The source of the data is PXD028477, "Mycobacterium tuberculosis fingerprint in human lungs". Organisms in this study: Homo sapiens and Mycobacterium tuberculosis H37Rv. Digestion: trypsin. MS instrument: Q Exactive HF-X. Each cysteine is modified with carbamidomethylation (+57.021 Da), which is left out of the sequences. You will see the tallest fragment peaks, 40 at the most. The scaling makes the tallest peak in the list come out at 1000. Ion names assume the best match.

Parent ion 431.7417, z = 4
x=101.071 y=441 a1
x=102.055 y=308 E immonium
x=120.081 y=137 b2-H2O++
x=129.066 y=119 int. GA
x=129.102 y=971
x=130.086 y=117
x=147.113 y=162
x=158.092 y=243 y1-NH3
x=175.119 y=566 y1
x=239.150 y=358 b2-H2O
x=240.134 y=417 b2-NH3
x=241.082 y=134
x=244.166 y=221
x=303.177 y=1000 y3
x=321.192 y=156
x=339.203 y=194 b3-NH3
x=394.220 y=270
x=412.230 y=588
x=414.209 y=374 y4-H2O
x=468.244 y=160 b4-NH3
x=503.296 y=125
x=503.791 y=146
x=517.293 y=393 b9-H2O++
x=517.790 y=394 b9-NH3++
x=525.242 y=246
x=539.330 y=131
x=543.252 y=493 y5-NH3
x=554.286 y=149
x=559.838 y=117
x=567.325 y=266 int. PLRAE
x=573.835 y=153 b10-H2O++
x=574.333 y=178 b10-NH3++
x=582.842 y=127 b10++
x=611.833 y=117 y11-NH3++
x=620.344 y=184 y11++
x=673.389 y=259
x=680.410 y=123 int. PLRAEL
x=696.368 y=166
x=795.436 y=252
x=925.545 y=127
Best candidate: QKVEPLRAELQEGAR, 90%
Modifications: none | Monoisotopic mass: 1722.9377 Da | Precursor error: +0.0 ppm | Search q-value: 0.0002 | Protein: Apolipoprotein A-I (APOA1, P02647) | Position in protein: 141-155 | Organism: Homo sapiens | Residues the ladder does not order: Q1-E4, P5-L10, Q11-E12, G13-A14